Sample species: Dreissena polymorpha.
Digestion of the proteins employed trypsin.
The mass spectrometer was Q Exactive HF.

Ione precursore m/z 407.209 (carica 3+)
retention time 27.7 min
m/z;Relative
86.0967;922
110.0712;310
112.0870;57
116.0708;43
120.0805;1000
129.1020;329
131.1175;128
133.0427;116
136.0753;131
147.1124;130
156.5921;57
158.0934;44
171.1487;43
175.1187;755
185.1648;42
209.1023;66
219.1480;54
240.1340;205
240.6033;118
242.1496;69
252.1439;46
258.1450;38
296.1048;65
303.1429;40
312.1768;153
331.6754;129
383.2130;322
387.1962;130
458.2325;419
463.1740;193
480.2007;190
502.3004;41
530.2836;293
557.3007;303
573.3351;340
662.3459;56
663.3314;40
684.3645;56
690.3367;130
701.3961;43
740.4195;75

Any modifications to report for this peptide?
Yes, list carbamidomethylation on C1.

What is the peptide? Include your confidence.
C(+57.02)YRPLFAHR
Conf.: 98%

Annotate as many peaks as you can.
175.1187 = y1, 312.1768 = y2, 156.5921 = y2(2+), 383.2130 = y3, 530.2836 = y4, 740.4195 = y6, 480.2007 = b3, 240.6033 = b3(2+), 690.3367 = b5, 158.0934 = y1-NH3, 463.1740 = b3-NH3, 133.0427 = a1, 296.1048 = a2, 662.3459 = a5, 209.1023 = internal AH, 86.0967 = L/I immonium, 110.0712 = H immonium, 112.0870 = R-NH3 immonium, 120.0805 = F immonium, 136.0753 = Y immonium

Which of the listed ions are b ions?
b3 and b5.

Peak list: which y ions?
y1, y2, y3, y4 and y6.

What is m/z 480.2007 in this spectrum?
You are looking at b3 at m/z 480.2007, which corresponds to the first 3 residues (CYR), charge 1+.